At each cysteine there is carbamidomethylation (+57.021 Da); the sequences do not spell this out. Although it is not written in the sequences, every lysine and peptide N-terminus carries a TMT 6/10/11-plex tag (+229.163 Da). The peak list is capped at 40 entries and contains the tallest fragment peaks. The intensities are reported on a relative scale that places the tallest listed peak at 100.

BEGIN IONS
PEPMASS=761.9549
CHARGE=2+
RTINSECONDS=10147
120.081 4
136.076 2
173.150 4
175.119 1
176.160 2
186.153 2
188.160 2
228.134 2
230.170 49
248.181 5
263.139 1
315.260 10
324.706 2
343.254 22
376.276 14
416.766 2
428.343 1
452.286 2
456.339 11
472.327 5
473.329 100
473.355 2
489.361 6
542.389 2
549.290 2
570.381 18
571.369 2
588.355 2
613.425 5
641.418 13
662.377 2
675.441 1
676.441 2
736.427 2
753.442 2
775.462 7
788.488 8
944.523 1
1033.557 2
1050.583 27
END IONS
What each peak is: 473.329 -> y2, 230.170 -> intact tag, 1050.583 -> b7, 343.254 -> b1, 570.381 -> b3, 376.276 -> y1, 641.418 -> b4, 456.339 -> b2, 315.260 -> a1, 788.488 -> b5, 613.425 -> a4, 120.081 -> Imm-F, 753.442 -> precursor-NH3²⁺, 588.355 -> y3, 228.134 -> int LN, 1033.557 -> b7-NH3, 542.389 -> a3, 428.343 -> a2
Ranking:
  LLNAFFDPK: 0.99
Calculated mass: 1521.8961 Da; Error: -0.6 ppm; Protein match: Oligophrenin-1 (OPHN1, O60890); Residues: 420-428; Organism: Homo sapiens; Observed mass: 1521.895 Da

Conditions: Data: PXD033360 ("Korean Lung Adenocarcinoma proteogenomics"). This one is from Homo sapiens. Recorded for this sample: material: lung tissue; clinical group: never-smoker lung adenocarcinoma without EGFR or ALK alteration; extract: tryptic peptides, high-pH reversed-phase fraction, global proteome; fraction: 5. For digestion, trypsin was used. Fragmentation by HCD; spectra measured on Q Exactive.